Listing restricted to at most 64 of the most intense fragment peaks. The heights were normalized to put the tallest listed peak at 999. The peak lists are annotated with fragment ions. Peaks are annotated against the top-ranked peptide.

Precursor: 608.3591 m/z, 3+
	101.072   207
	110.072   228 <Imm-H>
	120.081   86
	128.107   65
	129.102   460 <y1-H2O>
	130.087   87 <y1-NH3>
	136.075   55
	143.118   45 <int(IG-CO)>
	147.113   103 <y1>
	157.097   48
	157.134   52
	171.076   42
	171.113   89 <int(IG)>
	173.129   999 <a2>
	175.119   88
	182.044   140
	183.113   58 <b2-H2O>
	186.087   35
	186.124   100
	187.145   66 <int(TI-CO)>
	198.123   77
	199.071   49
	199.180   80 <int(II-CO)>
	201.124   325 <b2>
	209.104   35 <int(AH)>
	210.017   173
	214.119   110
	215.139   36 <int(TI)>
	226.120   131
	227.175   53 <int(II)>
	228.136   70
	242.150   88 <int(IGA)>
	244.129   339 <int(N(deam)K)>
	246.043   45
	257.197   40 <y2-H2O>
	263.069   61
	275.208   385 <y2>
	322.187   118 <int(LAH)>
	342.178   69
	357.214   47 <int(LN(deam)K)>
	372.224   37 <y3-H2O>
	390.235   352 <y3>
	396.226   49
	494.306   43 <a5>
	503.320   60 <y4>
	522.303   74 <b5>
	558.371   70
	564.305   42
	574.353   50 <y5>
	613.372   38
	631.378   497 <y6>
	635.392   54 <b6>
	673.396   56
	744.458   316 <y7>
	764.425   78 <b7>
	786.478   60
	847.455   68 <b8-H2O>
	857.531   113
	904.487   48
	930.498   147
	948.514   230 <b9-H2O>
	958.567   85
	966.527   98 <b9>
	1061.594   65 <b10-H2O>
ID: TVLAHLETTIIGALN(deam)KK (98%)
Chemical formula: C82H143N21O25
Share of listed intensity explained: 70%
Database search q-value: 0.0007
Taxon: Cupriavidus necator
Stretches of unproven order: T1-V2, L3-H5

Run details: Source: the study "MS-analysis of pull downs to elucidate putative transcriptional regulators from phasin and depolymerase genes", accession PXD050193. Sample: Cupriavidus necator H16. Sample details: strain: Re2058/pCB113 (derived from H16); material: promoter pull-down eluate from crude protein extract; medium: mineral salts medium with canola oil and urea; treatment: promoter DNA pull-down. Peptides were produced with trypsin as the protease. Measured on Q Exactive HF. Peaks come from MaxQuant's processed lists, in which most multiply charged fragments are given as 1+.